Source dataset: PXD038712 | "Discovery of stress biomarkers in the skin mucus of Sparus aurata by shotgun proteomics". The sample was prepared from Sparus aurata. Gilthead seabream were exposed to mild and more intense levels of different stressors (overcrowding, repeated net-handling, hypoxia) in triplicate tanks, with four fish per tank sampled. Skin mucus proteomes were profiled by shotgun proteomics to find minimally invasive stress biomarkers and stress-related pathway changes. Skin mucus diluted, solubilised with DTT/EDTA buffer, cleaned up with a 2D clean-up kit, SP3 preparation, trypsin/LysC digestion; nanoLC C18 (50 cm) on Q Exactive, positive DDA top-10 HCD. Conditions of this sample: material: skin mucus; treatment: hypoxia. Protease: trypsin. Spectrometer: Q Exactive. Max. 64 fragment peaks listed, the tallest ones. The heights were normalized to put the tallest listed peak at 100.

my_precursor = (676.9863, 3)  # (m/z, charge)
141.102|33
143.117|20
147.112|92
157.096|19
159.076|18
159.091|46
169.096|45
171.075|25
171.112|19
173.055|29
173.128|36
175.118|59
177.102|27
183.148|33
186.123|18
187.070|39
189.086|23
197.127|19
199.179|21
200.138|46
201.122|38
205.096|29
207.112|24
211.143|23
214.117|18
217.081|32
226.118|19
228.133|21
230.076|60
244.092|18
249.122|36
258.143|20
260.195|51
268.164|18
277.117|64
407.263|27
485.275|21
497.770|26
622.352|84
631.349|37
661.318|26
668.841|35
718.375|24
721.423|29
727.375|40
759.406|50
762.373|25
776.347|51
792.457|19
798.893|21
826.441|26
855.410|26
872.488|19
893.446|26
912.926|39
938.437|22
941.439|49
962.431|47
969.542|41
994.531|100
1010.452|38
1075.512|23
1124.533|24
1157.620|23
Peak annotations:
y1 147.112
y2 260.195
y3 407.263
y6 622.352
y7 721.423
y8 792.457
y13²⁺ 668.841
y14²⁺ 718.375
y16²⁺ 855.410
y17²⁺ 912.926
y18²⁺ 941.439
b2 205.096
a2 177.102
internal-AVG 228.133
Putative peptide: FGDNC[Carbamidomethyl]VSRDDAAVGSAFLK (99%)
Intensity explained: 26%; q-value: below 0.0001; Protein match: ArfGAP with SH3 domain, ankyrin repeat and PH domain 2b (asap2b, A0A671VZ50); Species: Sparus aurata; Precursor neutral mass: 2027.937 Da